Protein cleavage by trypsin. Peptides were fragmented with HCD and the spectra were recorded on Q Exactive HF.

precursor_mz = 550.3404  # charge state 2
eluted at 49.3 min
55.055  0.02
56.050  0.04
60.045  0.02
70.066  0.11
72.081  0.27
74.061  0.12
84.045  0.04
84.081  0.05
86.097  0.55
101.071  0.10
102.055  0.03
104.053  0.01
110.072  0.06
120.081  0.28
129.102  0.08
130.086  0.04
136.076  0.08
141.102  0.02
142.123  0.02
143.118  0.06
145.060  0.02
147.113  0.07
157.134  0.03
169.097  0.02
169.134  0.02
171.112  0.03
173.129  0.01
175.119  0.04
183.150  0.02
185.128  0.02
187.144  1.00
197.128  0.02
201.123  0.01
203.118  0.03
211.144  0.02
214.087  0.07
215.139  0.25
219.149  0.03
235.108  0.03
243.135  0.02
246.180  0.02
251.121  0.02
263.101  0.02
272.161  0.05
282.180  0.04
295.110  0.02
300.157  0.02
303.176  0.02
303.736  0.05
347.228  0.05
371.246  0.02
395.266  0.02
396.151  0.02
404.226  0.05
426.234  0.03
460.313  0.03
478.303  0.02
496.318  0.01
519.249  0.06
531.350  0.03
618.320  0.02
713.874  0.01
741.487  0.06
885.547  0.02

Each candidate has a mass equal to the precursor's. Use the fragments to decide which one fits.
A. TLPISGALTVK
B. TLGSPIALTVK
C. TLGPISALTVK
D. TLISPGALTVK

Answer: B
Matched fragment ions of the b and y series: 7 for A, 10 for B, 8 for C and 7 for D.

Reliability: very high, 99%
Explained peaks: [(60.05, "immonium S"), (70.07, "immonium P"), (72.08, "immonium V"), (74.06, "a1"), (84.08, "immonium K-NH3"), (86.10, "immonium L/I"), (129.10, "y1-H2O"), (130.09, "y1-NH3"), (143.12, "int(LG-CO)"), (145.06, "int(GS)"), (147.11, "y1"), (157.13, "int(IA-CO)"), (171.11, "int(LG)"), (173.13, "int(TV-CO)"), (183.15, "int(PI-CO)"), (185.13, "int(IA)"), (187.14, "a2"), (197.13, "b2-H2O"), (201.12, "int(TV)"), (211.14, "int(PI)"), (215.14, "b2"), (246.18, "y2"), (272.16, "b3"), (282.18, "int(PIA)"), (347.23, "y3"), (371.25, "y7++"), (395.27, "int(PIAL)"), (460.31, "y4"), (531.35, "y5"), (741.49, "y7"), (885.55, "y9")]